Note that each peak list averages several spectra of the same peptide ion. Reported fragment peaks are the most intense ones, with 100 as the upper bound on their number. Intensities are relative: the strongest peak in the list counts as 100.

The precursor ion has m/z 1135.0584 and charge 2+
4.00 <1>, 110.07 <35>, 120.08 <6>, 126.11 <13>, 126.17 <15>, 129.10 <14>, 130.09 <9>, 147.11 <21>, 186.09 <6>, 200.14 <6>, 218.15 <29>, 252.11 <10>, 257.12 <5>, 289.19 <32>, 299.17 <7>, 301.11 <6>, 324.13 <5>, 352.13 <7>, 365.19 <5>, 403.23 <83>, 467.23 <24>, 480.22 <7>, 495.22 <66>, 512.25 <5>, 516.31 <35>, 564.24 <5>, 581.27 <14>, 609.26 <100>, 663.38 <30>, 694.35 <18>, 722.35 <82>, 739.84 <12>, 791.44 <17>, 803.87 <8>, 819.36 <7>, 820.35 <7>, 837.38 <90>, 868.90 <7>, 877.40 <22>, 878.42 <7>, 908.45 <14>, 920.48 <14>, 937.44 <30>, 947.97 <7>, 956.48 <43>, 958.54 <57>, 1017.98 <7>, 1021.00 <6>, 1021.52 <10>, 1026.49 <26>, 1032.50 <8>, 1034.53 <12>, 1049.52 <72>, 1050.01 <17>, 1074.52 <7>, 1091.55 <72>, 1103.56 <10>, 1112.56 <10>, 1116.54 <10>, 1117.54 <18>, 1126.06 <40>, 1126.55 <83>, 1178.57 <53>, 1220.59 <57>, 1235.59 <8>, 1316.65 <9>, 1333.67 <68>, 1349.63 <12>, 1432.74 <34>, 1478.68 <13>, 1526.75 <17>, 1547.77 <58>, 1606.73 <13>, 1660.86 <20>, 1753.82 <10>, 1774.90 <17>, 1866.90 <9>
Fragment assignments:
  147.11 y1
  218.15 y2
  289.19 y3
  403.23 y4
  516.31 y5
  663.38 y6
  791.44 y7
  920.48 y8
  1034.53 y9
  1091.55 y10
  1220.59 y11
  1333.67 y12
  1432.74 y13
  1547.77 y14
  1660.86 y15
  1774.90 y16
  956.48 y17²⁺
  1021.00 y18²⁺
  495.22 b4
  609.26 b5
  722.35 b6
  837.38 b7
  1049.52 b9
  1178.57 b10
  1235.59 b11
  1349.63 b12
  1478.68 b13
  739.84 b13²⁺
  1606.73 b14
  803.87 b14²⁺
  1753.82 b15
  877.40 b15²⁺
  1866.90 b16
  1026.49 b18²⁺
  129.10 y1-H2O
  130.09 y1-NH3
  200.14 y2-H2O
  1074.52 y10-NH3
  1316.65 y12-NH3
  947.97 y17-NH3²⁺
  819.36 b7-H2O
  820.35 b7-NH3
  1032.50 b9-NH3
  1017.98 b18-NH3²⁺
  467.23 a4
  581.27 a5
  694.35 a6
  1126.06 prec-H2O²⁺
  1126.55 prec-NH3²⁺
  186.09 int. NA
  252.11 int. HN
  257.12 int. NAA
  299.17 int. INA
  301.11 int. EGN
  324.13 int. GEH
  365.19 int. HNI
  480.22 int. HNID
  110.07 imm(H)
  120.08 imm(F)
  1021.52 y18²⁺ isotope
Peptide call: [Carboxymethyl]-LGEHNIDVLEGNEQFINAAK - 99%
PTMs: carboxymethylation on the N-terminus; Calculated mass: 2268.1022 Da; Share of listed intensity explained: 87%; Bonds covered: 18 of 19; Stretches of unproven order: L1-G2

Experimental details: Taxon: Escherichia coli. The peptide ions were fragmented by HCD.